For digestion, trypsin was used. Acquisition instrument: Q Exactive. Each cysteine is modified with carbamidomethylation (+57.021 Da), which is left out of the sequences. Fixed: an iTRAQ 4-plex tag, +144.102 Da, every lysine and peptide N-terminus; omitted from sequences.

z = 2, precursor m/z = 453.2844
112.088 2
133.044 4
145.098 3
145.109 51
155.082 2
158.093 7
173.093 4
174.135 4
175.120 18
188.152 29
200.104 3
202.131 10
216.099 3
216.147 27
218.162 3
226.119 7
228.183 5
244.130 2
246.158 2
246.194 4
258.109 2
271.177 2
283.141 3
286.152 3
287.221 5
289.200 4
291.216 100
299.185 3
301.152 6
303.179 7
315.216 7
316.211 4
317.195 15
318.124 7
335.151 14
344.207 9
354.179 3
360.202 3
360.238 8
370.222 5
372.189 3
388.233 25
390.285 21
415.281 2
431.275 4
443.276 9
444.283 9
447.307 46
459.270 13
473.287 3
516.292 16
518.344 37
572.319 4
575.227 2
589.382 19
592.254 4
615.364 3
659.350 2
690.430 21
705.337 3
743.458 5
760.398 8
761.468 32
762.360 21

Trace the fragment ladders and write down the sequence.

The precursor at m/z 453.2844 with charge 2+ has a neutral mass of 904.554 Da.

y series from the C-terminal end, starting value H2O + H+ (19.018):
y1 291.216: +272.198 = K(+144.10)
y2 390.285: +99.069 = V
y3 447.307: +57.022 = G
y4 518.344: +71.037 = A
y5 589.382: +71.038 = A
y6 690.430: +101.048 = T
From the end of the y ladder to the whole peptide (MH+): 215.13 = A with the terminal +144.10

The b series is read from the N-terminus and starts from a proton (1.007):
b1 216.147: +215.140 = A with the terminal +144.10
b2 317.195: +101.048 = T
b3 388.233: +71.038 = A
b4 459.270: +71.037 = A
b5 516.292: +57.022 = G
b6 615.364: +99.072 = V
The last b ion falls 272.19 short of MH+ minus water, which corresponds to K(+144.10)

So the match is ATAAGVK, and its mass works out to 904.559 Da.

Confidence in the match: 0.99
Annotated peaks: 291.216 = y1; 145.109 = intact tag; 447.307 = y3; 518.344 = y4; 188.152 = a1; 216.147 = b1; 388.233 = b3; 690.430 = y6; 390.285 = y2; 589.382 = y5; 516.292 = b5; 317.195 = b2; 459.270 = b4; 444.283 = prec-H2O++; 360.238 = a3; 226.119 = internal TAA-H2O; 301.152 = internal TAAG; 370.222 = b3-H2O; 431.275 = a4; 289.200 = a2; 173.093 = internal TA; 299.185 = b2-H2O; 615.364 = b6; 200.104 = internal AAG; 145.098 = internal TA-CO; 244.130 = internal TAA; 155.082 = internal TA-H2O